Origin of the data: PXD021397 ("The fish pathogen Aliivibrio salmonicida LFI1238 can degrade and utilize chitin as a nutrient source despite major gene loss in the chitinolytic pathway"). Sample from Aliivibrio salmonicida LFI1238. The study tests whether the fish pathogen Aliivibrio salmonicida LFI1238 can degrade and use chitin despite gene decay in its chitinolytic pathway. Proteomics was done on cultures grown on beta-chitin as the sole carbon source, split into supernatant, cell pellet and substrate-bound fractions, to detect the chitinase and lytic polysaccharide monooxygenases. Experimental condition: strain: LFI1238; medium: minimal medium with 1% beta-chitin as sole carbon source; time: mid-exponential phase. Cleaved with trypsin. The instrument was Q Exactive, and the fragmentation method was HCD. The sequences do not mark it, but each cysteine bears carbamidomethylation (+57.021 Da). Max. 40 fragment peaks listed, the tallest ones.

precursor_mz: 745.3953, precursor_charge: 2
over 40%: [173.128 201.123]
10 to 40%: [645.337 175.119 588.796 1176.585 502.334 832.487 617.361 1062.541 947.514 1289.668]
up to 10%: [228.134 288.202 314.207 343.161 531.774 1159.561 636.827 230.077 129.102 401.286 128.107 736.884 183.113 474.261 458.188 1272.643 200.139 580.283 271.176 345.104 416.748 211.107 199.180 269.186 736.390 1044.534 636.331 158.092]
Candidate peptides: {"SILNDDSKDTILR": "confident"}
Mods: none; Molecular formula: C62H108N18O24; Theoretical neutral mass: 1488.7784 Da; Precursor mass error: -1.6 ppm; Explained intensity: 97%; Bond coverage: 10 of 12; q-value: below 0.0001; From protein: Exported protein, putative phage protein (VSAL_I1922, B6EGM7); Organism: Aliivibrio salmonicida; Observed mass: 1488.776 Da
Marked peaks:
158.092 y1-NH3
173.128 a2
175.119 y1
183.113 b2-H2O
200.139 internal-LN-CO
201.123 b2
228.134 internal-LN
230.077 internal-ND
271.176 y2-NH3
288.202 y2
314.207 b3
343.161 internal-LND
345.104 internal-NDD
401.286 y3
416.748 y7++
458.188 internal-LNDD
474.261 y8++
502.334 y4
531.774 y9++
580.283 y10-NH3++
588.796 y10++
617.361 y5
636.331 y11-H2O++
636.827 y11-NH3++
645.337 y11++
736.390 p-H2O++
736.884 p-NH3++
832.487 y7
947.514 y8
1044.534 y9-H2O
1062.541 y9
1159.561 y10-NH3
1176.585 y10
1272.643 y11-NH3
1289.668 y11